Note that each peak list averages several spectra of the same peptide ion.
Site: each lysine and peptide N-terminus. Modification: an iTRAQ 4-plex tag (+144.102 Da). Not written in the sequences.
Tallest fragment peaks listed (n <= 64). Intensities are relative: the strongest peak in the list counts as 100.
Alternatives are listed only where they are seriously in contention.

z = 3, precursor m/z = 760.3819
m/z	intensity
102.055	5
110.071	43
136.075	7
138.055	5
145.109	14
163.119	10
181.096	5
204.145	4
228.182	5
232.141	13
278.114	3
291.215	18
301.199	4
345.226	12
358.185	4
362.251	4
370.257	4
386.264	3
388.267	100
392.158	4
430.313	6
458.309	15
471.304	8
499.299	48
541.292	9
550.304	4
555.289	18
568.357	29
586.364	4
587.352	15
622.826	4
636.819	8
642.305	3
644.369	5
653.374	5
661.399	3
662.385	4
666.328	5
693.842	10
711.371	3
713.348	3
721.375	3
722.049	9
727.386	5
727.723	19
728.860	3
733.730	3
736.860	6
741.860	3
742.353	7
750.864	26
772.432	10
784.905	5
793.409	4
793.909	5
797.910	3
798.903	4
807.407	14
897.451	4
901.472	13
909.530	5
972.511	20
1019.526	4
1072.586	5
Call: SLLEGQEAHYNNLPT(+79.97)PK (0.99)
Matched intensity: 72%
Bond coverage: 15 of 16
Protein: Keratin, type I cytoskeletal 19 (Krt19, P19001)
Position in protein: 385-401
Species: Mus musculus
Stretches of unproven order: P14-T15
Assigned peaks:
y1+: 291.215
y2+: 388.267
y4+: 666.328
b1+: 232.141
b2+: 345.226
b3+: 458.309
b4+: 587.352
b5+: 644.369
b6+: 772.432
b7+: 901.472
b8+: 972.511
b9++: 555.289
b10++: 636.819
b11++: 693.842
b12++: 750.864
b13++: 807.407
y2-H2O+: 370.257
y3-H3PO4+: 471.304
y4-H3PO4+: 568.357
y7-H3PO4+: 909.530
y8-H3PO4+: 1072.586
y13-H3PO4++: 797.910
b12-H2O++: 741.860
b12-NH3++: 742.353
b15-H3PO4++: 897.451
a1+: 204.145
a3+: 430.313
prec-H3PO4+++: 727.723
internal YN: 278.114
internal YNN: 392.158
immonium E: 102.055
immonium H: 110.071
immonium Y: 136.075
tag ion: 145.109

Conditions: Source species: Mus musculus. The technique used to fragment the peptides was HCD.